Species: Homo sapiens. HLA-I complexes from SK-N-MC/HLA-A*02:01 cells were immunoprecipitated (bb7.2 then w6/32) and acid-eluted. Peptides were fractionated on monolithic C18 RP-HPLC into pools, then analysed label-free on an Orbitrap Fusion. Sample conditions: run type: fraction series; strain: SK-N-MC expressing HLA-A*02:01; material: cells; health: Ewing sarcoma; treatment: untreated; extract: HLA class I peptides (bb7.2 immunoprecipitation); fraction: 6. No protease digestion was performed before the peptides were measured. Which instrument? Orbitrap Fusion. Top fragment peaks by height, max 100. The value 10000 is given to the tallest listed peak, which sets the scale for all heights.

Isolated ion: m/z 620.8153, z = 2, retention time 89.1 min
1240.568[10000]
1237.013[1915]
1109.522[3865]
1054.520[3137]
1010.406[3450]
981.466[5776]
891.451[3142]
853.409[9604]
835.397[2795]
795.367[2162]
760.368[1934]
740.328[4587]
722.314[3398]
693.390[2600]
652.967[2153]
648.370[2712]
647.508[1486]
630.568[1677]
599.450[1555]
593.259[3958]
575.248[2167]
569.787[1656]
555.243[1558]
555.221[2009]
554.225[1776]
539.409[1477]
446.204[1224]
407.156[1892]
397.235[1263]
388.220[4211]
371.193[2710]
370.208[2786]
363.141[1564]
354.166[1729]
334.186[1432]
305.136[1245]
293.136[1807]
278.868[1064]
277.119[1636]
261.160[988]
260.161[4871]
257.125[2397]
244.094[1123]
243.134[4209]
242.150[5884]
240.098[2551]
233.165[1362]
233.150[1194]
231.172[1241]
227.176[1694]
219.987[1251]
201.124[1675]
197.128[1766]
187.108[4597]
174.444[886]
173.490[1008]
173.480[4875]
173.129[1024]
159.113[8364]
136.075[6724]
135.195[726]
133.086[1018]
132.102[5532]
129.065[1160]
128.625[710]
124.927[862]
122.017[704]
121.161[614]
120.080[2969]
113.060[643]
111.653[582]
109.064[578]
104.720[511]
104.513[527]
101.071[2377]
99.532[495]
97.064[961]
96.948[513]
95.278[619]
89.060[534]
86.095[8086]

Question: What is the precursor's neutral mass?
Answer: 1239.616 Da = 2 × (m/z − 1.00728).

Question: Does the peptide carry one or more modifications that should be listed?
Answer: No reportable modification.

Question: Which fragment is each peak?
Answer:
y1 +L	132.10
y2 +Q	260.16
y3 +Q	388.22
y5 +FI	648.37
y8 +GGE	891.45
y9 +Y	1054.52
b2 +SV	187.11
b6	593.26
b7 +F	740.33
b8 +I	853.41
b9 +Q	981.47
b10 +Q	1109.52
y2-H2O	242.15
y2-NH3	243.13
y3-H2O	370.21
y3-NH3	371.19
b5-H2O	446.20
b6-H2O	575.25
b7-H2O	722.31
b8-H2O	835.40
a2	159.11
int(FI-CO)	233.17
int(GGE)	244.09
int(QQ)	257.13
int(FI)	261.16
int(EF)	277.12
int(YGGE)	407.16
immonium L/I	86.10
immonium Q	101.07
immonium F	120.08
immonium Y	136.08

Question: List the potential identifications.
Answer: {"SVYGGEFIQQL": 0.99}

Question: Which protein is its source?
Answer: Regulation of nuclear pre-mRNA domain-containing protein 1B (RPRD1B, Q9NQG5), residues 115 to 125.

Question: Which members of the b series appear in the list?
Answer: b2, b6, b7, b8, b9 and b10.